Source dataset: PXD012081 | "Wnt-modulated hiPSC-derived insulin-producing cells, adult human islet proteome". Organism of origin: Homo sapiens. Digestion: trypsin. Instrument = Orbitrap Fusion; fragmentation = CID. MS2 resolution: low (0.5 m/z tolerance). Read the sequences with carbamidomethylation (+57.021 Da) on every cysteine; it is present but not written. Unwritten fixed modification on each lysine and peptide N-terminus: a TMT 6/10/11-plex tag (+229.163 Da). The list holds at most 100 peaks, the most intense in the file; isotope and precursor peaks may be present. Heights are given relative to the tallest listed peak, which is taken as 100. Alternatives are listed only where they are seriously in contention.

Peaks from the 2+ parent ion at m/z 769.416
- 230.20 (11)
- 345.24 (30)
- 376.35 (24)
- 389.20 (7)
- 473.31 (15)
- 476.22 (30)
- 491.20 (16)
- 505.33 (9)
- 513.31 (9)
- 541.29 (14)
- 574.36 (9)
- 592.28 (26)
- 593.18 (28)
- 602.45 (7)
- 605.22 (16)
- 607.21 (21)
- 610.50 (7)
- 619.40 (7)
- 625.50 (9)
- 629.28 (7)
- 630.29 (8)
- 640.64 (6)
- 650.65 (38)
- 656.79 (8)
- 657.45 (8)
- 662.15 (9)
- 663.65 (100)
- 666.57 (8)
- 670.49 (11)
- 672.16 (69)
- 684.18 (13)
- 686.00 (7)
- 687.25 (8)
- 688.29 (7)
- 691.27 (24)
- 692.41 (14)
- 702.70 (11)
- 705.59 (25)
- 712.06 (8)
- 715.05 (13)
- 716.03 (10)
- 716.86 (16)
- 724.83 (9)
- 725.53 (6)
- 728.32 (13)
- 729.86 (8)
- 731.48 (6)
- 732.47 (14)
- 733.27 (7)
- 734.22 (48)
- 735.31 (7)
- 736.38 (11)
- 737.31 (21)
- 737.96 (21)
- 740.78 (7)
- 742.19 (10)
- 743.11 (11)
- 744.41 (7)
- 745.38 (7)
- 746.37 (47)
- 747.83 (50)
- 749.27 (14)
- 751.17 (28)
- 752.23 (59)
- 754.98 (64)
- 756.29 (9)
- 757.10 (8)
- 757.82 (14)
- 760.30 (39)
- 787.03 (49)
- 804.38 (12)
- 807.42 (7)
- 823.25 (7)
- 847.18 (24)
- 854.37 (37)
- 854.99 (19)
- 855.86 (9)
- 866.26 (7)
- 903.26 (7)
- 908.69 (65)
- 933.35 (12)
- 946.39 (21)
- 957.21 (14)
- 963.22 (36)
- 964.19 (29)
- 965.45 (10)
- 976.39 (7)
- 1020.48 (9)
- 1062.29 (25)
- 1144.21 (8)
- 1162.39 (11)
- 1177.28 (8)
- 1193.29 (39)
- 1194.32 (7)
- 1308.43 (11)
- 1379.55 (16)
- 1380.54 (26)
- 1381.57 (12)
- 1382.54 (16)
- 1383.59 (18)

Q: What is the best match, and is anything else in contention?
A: MDEEIVSEK (0.99)

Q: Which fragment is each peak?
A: 376.35 y1, 476.22 b2, 505.33 y2, 574.36 y3-18, 592.28 y3, 605.22 b3, 691.27 y4, 734.22 b4, 735.31 b4 isotope, 760.30 prec-18^2, 804.38 y5, 847.18 b5, 933.35 y6, 946.39 b6, 1162.39 b8

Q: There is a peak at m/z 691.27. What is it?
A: You are looking at y4 at m/z 691.27, which corresponds to the last 4 residues (VSEK), charge 1+.

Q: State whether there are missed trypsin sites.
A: The peptide contains none.

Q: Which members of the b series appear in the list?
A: b2, b3, b4, b5, b6 and b8.